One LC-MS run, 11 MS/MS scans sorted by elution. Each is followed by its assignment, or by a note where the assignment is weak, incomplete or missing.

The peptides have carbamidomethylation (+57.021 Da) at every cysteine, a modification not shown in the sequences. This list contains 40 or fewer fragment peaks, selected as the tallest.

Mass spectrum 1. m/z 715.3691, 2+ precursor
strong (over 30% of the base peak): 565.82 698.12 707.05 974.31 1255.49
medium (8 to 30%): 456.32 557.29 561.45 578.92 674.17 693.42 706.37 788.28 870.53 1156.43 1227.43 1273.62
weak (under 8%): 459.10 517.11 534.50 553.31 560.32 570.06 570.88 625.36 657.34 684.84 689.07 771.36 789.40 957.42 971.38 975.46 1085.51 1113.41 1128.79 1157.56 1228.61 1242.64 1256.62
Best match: AVERWNNTNAVR
Chance of being right: 99%
Other candidates: n/a
Formula: C60H96N22O19 | Calculated mass: 1428.7222 Da | Explained intensity: 59% | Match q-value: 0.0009 | Order not fixed by the main ion series: A1-E3
Fragment annotation:
- 459.10: y4
- 560.32: y5
- 674.17: y6
- 788.28: y7
- 974.31: y8
- 565.82: y9^2
- 456.32: b4
- 870.53: b7
- 971.38: b8
- 1085.51: b9
- 1156.43: b10
- 578.92: b10^2
- 1255.49: b11
- 657.34: y6-17
- 771.36: y7-17
- 957.42: y8-17
- 1113.41: y9-17
- 1242.64: y10-17
- 625.36: b5-17
- 1227.43: a11
- 706.37: p-18^2
- 789.40: y7 M+1
- 975.46: y8 M+1
- 1157.56: b10 M+1
- 1256.62: b11 M+1

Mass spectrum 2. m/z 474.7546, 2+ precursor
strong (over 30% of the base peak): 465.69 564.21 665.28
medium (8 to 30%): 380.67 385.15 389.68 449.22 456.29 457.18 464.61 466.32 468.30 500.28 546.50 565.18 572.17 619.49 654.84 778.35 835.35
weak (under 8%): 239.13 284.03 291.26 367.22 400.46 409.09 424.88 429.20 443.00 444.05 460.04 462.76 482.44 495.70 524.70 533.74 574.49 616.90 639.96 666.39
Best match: LGLTDSASGK
Chance of being right: 99%
Other candidates: n/a
Formula: C39H69N11O16 | Calculated mass: 947.4924 Da | Explained intensity: 67% | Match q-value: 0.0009 | Order not fixed by the main ion series: S6-A7, S8-K10
Fragment annotation:
- 291.26: y3
- 449.22: y5
- 564.21: y6
- 665.28: y7
- 778.35: y8
- 389.68: y8^2
- 835.35: y9
- 284.03: b3
- 385.15: b4
- 500.28: b5
- 380.67: y8-18^2
- 367.22: b4-18
- 465.69: p-18^2
- 565.18: y6 M+1
- 666.39: y7 M+1

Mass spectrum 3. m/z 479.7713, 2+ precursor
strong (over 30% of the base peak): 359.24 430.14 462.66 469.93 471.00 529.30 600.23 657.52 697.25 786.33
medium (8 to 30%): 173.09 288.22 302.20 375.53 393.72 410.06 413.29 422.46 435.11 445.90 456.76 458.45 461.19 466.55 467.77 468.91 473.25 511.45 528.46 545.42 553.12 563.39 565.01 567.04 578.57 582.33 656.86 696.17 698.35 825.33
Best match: TAEQVAALR
Chance of being right: 99%
Other candidates: n/a
Formula: C40H71N13O14 | Calculated mass: 957.5243 Da | Explained intensity: 51% | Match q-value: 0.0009 | Order not fixed by the main ion series: T1-A2, V5-A6, L8-R9
Fragment annotation:
- 288.22: y2
- 359.24: y3
- 529.30: y5
- 657.52: y6
- 786.33: y7
- 393.72: y7^2
- 173.09: b2
- 302.20: b3
- 600.23: b6
- 582.33: b6-18
- 413.29: y4-17 or b4-17
- 430.14: y4 or b4
- 471.00: p-18^2

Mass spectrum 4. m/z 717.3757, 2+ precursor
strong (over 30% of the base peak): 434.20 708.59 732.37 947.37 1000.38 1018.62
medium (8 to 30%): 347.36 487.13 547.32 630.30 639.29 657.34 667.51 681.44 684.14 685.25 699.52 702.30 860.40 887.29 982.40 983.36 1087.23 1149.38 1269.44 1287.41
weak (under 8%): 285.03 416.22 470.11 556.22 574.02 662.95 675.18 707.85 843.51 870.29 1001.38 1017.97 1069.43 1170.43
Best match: VGQMASQGQLSTVK
Chance of being right: 99%
Other candidates: n/a
Formula: C59H104N18O21S | Calculated mass: 1432.7344 Da | Explained intensity: 87% | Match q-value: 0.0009 | Order not fixed by the main ion series: V1-G2, T12-V13
Fragment annotation:
- 347.36: y3
- 434.20: y4
- 547.32: y5
- 675.18: y6
- 732.37: y7
- 860.40: y8
- 947.37: y9
- 1018.62: y10
- 1149.38: y11
- 639.29: y12^2
- 285.03: b3
- 487.13: b5
- 574.02: b6
- 702.30: b7
- 887.29: b9
- 1000.38: b10
- 1087.23: b11
- 1287.41: b13
- 657.34: y6-18
- 843.51: y8-17
- 630.30: y12-18^2
- 470.11: b5-17
- 556.22: b6-18
- 684.14: b7-18
- 685.25: b7-17
- 870.29: b9-17
- 982.40: b10-18
- 1069.43: b11-18
- 1170.43: b12-18
- 1269.44: b13-18
- 708.59: p-18^2

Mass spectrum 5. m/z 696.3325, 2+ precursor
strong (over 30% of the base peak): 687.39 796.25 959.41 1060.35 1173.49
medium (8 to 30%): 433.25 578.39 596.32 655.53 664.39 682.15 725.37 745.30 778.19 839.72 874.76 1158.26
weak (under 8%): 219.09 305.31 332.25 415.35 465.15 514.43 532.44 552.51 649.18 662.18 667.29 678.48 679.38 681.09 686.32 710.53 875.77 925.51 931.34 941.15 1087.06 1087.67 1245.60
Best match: AM(+15.99)LTYAEYQASK
Chance of being right: 99%
Other candidates: n/a
Formula: C61H94N14O21S | Calculated mass: 1390.6439 Da | Explained intensity: 75% | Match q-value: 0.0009 | Order not fixed by the main ion series: A1-M2, Y5-A6, E7-Q9
Fragment annotation:
- 305.31: y3
- 725.37: y6
- 959.41: y8
- 1060.35: y9
- 1173.49: y10
- 219.09: b2
- 332.25: b3
- 667.29: b6
- 1087.67: b9
- 1158.26: b10
- 1245.60: b11
- 649.18: b6-18
- 931.34: a8
- 433.25: y4 or b4
- 596.32: y5 or b5
- 778.19: b7-18 or y7-18
- 796.25: y7 or b7
- 687.39: p-18^2

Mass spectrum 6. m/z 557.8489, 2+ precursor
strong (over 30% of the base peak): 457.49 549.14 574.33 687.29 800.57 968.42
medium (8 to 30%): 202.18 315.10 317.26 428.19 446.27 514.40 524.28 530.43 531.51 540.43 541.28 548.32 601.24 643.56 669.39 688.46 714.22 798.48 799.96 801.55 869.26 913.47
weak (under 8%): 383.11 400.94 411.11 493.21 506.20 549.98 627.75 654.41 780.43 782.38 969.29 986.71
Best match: SNLLLKEAVK
Chance of being right: 99%
Other candidates: n/a
Formula: C50H91N13O15 | Calculated mass: 1113.6758 Da | Explained intensity: 83% | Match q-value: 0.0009 | Order not fixed by the main ion series: none
Fragment annotation:
- 317.26: y3
- 446.27: y4
- 574.33: y5
- 687.29: y6
- 800.57: y7
- 400.94: y7^2
- 913.47: y8
- 457.49: y8^2
- 514.40: y9^2
- 202.18: b2
- 315.10: b3
- 428.19: b4
- 541.28: b5
- 669.39: b6
- 798.48: b7
- 869.26: b8
- 968.42: b9
- 782.38: y7-18
- 411.11: b4-17
- 524.28: b5-17
- 780.43: b7-18
- 549.14: p-18^2
- 688.46: y6 M+1
- 801.55: y7 M+1
- 969.29: b9 M+1

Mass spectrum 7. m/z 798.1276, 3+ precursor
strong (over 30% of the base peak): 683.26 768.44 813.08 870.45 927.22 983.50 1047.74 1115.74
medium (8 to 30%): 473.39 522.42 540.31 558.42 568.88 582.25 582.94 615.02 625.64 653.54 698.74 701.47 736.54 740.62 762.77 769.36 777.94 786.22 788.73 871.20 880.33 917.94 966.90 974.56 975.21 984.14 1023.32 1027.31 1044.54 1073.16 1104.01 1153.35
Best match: ANIKLIDSGDHIASQKIGAIVTK
Chance of being right: 99%
Other candidates: n/a
Formula: C105H182N30O33 | Calculated mass: 2391.3486 Da | Explained intensity: 67% | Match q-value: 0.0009 | Order not fixed by the main ion series: A1-N2, S8-D10, S14-K16, I17-A19, I20-V21, T22-K23
Fragment annotation:
- 701.47: y7
- 1044.54: y10
- 1115.74: y11
- 558.42: y11^2
- 615.02: y12^2
- 683.26: y13^2
- 813.08: y16^2
- 870.45: y17^2
- 927.22: y18^2
- 983.50: y19^2
- 1047.74: y20^2
- 1104.01: y21^2
- 540.31: b5
- 653.54: b6
- 768.44: b7
- 582.94: b11^2
- 966.90: b19^2
- 1073.16: b21^2

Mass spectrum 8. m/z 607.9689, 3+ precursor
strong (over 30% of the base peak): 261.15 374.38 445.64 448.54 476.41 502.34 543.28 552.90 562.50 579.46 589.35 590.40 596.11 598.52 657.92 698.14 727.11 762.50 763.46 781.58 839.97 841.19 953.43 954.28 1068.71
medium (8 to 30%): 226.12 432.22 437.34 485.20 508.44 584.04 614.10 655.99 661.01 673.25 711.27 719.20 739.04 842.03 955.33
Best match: IETAVAADAVQSSAMMAR
Chance of being right: 60%
Other candidates: n/a
Fragment annotation:
- 508.44: y4
- 584.04: y11^2
- 657.92: b14^2

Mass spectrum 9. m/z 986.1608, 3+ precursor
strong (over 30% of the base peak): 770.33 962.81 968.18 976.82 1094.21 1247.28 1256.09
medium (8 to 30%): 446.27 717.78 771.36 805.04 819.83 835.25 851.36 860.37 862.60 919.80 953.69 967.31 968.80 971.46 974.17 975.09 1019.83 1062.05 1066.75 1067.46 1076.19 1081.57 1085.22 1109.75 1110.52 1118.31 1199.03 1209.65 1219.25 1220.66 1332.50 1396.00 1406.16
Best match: VDLSKFDISTMTGQTITM(+15.99)SNPNIGNQK
Chance of being right: 99%
Other candidates: n/a
Formula: C124H206N34O45S2 | Calculated mass: 2955.4318 Da | Explained intensity: 50% | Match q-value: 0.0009 | Order not fixed by the main ion series: V1-I8, T10-Q14, I16-T17, S19-N20, P21-I23, G24-Q26
Fragment annotation:
- 446.27: y4
- 770.33: y7
- 971.46: y9
- 1118.31: y10
- 1332.50: y12
- 717.78: y13^2
- 976.82: y18^2
- 1019.83: y19^2
- 919.80: b17^2
- 1094.21: b20^2
- 1256.09: b23^2
- 1406.16: b26^2
- 851.36: y16-18^2
- 967.31: y18-18^2
- 1067.46: y20-18^2
- 1247.28: b23-18^2
- 860.37: y16^2 or b16-18^2
- 771.36: y7 M+1

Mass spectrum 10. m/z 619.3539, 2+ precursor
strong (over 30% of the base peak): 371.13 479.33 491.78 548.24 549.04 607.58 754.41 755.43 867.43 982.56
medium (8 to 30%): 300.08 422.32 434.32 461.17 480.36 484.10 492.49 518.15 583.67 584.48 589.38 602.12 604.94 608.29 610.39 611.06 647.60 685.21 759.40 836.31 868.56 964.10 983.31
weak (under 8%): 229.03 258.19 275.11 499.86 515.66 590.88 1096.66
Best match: AAIDIFKGFGAK
Chance of being right: 99%
Other candidates: n/a
Formula: C59H92N14O15 | Calculated mass: 1236.6867 Da | Explained intensity: 70% | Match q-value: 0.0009 | Order not fixed by the main ion series: G10-K12
Fragment annotation:
- 275.11: y3
- 422.32: y4
- 479.33: y5
- 607.58: y6
- 754.41: y7
- 867.43: y8
- 434.32: y8^2
- 982.56: y9
- 491.78: y9^2
- 548.24: y10^2
- 371.13: b4
- 484.10: b5
- 759.40: b7
- 258.19: y3-17
- 461.17: y5-18
- 589.38: y6-18
- 610.39: p-18^2
- 480.36: y5 M+1
- 755.43: y7 M+1
- 868.56: y8 M+1

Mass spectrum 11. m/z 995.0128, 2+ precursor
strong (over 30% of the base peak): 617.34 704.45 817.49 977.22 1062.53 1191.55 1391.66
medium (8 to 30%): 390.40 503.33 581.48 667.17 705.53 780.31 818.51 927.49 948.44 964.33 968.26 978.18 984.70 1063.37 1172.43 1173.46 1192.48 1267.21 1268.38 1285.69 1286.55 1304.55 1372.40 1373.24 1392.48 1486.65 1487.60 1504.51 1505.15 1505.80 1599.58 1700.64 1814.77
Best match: NVDGVLSLEGGMLSNLTNR
Chance of being right: 99%
Other candidates: n/a
Formula: C82H141N25O30S | Calculated mass: 1987.9997 Da | Explained intensity: 84% | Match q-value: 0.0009 | Order not fixed by the main ion series: N1-V5
Fragment annotation:
- 390.40: y3
- 503.33: y4
- 617.34: y5
- 704.45: y6
- 817.49: y7
- 948.44: y8
- 1062.53: y10
- 1191.55: y11
- 1304.55: y12
- 1391.66: y13
- 1504.51: y14
- 927.49: b9
- 984.70: b10
- 1172.43: b12
- 1285.69: b13
- 1372.40: b14
- 1486.65: b15
- 1599.58: b16
- 1700.64: b17
- 1814.77: b18
- 667.17: b7-18
- 780.31: b8-18
- 705.53: y6 M+1
- 818.51: y7 M+1
- 1063.37: y10 M+1
- 1173.46: b12 M+1
- 1192.48: y11 M+1
- 1286.55: b13 M+1
- 1373.24: b14 M+1
- 1392.48: y13 M+1
- 1487.60: b15 M+1

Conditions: Sample origin: Lactiplantibacillus plantarum WCFS1. Lactobacillus plantarum WCFS1 wild type and its lgt (prolipoprotein diacylglyceryl transferase) deletion mutant were compared by proteomics of culture supernatant proteins. The aim was to see how loss of lipoprotein acylation changes the secreted proteins, including release of lipoproteins. Conditions of this sample: strain: WCFS1; material: culture supernatant proteins; medium: chemically defined medium; extract: TCA precipitation, SDS-PAGE gel slices; genotype: lgt deletion mutant; fraction: gel slice 5. Proteins were cut into peptides with trypsin. MS instrument: LTQ Orbitrap | fragmentation: CID. Fragments were measured at unit resolution, so match them within 0.5 m/z.